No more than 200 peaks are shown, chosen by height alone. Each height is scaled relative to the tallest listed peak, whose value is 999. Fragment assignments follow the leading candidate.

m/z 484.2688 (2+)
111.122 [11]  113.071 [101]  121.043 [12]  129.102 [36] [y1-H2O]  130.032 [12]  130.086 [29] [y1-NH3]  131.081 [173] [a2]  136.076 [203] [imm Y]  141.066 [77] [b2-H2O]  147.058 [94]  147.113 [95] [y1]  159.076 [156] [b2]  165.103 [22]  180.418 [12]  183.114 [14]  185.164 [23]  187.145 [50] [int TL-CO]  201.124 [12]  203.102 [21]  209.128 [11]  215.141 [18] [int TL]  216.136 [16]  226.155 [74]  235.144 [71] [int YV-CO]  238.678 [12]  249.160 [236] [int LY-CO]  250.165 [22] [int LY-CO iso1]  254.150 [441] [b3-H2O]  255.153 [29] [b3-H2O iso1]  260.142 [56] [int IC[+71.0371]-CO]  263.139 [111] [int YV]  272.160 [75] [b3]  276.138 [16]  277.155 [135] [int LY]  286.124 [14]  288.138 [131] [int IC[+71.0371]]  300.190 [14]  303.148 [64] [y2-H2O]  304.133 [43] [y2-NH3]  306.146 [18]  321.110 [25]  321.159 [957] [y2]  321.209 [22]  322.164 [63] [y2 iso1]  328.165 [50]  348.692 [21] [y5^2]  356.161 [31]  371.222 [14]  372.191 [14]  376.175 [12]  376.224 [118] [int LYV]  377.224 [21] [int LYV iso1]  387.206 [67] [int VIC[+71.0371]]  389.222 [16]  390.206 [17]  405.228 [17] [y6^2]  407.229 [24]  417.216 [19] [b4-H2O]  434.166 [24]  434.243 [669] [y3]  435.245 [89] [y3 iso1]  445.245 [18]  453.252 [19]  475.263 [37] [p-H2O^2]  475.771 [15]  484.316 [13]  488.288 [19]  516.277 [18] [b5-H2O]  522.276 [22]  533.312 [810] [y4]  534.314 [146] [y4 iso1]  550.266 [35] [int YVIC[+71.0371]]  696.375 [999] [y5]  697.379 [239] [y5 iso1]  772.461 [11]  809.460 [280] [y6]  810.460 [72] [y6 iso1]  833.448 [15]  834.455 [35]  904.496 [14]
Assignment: GTLYVIC[+71.0371]K
Confidence: 90%
Modified residues: propionamide on C7; Formula: C44H74N10O12S; Monoisotopic mass: 966.5208 Da; Mass error: +2.3 ppm; Matched intensity: 88%; Cleavages seen: 6 of 7; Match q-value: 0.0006; Protein's organism: Akkermansia muciniphila; Residues whose order the peaks leave open: G1-T2

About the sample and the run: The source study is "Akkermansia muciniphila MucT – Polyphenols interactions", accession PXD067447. Sample organism: Akkermansia muciniphila ATCC BAA-835. Sample conditions: strain: MucT (ATCC BAA-835); material: cells; medium: basal medium; treatment: vehicle control; time: 12 h. The digest was prepared with trypsin. Instrument and fragmentation method: Orbitrap Exploris 480, HCD.